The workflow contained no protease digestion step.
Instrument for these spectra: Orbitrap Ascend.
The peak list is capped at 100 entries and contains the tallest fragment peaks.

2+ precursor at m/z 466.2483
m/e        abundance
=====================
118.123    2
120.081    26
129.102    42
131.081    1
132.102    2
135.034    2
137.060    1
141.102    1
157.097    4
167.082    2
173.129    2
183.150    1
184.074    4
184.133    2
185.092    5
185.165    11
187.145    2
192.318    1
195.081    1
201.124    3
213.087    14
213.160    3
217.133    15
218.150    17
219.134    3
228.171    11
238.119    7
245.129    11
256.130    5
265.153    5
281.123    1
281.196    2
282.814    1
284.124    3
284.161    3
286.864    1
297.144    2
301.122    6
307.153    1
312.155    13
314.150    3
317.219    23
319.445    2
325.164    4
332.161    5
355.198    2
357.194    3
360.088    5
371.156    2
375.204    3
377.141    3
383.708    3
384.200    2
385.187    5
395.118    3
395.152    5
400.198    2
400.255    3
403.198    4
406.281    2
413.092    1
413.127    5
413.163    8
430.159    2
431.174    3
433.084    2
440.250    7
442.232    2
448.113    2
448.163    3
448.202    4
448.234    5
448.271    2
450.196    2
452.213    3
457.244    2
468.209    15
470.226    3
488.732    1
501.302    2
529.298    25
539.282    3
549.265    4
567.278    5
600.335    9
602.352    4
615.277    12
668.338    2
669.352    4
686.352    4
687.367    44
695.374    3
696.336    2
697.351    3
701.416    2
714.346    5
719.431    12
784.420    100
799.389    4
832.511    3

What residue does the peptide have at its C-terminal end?
The residue is alanine (A).

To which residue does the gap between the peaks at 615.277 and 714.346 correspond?
Spacing 99.069 -> valine (V), residue mass 99.068.

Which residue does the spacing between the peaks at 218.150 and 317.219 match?
A difference of 99.069 is observed; it matches valine (V), residue mass 99.068.

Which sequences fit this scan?
  FPSAPDVKA (prob. 99%)

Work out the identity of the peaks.
Imm-F = 120.081; PS-CO internal = 157.097; PS-H2O internal = 167.082; PS internal = 185.092; y2-NH3+ = 201.124; PD internal = 213.087; a2+ = 217.133; y2+ = 218.150; VK internal = 228.171; PSA-H2O internal = 238.119; b2+ = 245.129; PSA internal = 256.130; y5++ = 265.153; APD internal = 284.124; PDV internal = 312.155; b3-H2O+ = 314.150; y3+ = 317.219; b3+ = 332.161; SAPD internal = 371.156; a4+ = 375.204; y8-H2O++ = 383.708; y8-NH3++ = 384.200; b4-H2O+ = 385.187; b4+ = 403.198; PDVK internal = 440.250; p-H2O++ = 457.244; PSAPD internal = 468.209; y5+ = 529.298; PSAPDV internal = 567.278; y6+ = 600.335; b6+ = 615.277; y7-H2O+ = 669.352; a7+ = 686.352; y7+ = 687.367; b7-H2O+ = 696.336; b7+ = 714.346; y8+ = 784.420

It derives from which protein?
Serine-threonine kinase receptor-associated protein (STRAP, Q9Y3F4), residues 342 to 350.

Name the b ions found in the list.
b2, b3, b4, b6 and b7.